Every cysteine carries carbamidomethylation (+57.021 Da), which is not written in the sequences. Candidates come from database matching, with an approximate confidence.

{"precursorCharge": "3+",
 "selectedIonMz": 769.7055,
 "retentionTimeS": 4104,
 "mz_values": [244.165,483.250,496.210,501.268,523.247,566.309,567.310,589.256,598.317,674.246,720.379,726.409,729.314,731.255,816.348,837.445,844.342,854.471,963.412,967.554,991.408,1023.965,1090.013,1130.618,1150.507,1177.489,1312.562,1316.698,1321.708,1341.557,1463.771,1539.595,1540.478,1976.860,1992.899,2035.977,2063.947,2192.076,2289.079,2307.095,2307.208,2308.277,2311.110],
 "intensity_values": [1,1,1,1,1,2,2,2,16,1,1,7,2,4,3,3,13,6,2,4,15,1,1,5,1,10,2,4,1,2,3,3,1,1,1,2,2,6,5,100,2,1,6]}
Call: DRDGDDGIFWYLQKPGEAPK
Match confidence: 99%
Modifications: none; Monoisotopic mass: 2306.0968 Da; Precursor mass error: -0.9 ppm; Intensity explained: 86%; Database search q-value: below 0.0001; From protein: Ig-like domain-containing protein (A0A8C2JT24); Position in protein: 46-65; Precursor neutral mass: 2306.095 Da; Order not fixed by the main ion series: D3-D6, G16-E17, P19-K20
Fragment matches:
  2307.095 precursor
  598.317 y6
  991.408 b9
  844.342 b8
  1177.489 b10
  726.409 y7
  2192.076 y19
  854.471 y8
  1130.618 y10
  731.255 b7
  1316.698 y11
  967.554 y9
  1463.771 y12
  837.445 y8-NH3
  816.348 a8
  2063.947 b18
  2035.977 y18
  963.412 a9
  589.256 b10++
  501.268 y5
  674.246 b6
  483.250 y5-H2O
  496.210 b9++
  1023.965 b18-NH3++
  1992.899 b17
  244.165 y2

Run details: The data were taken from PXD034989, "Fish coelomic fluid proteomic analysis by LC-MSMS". Enzyme: trypsin. Tandem mass spectra were obtained on timsTOF Pro.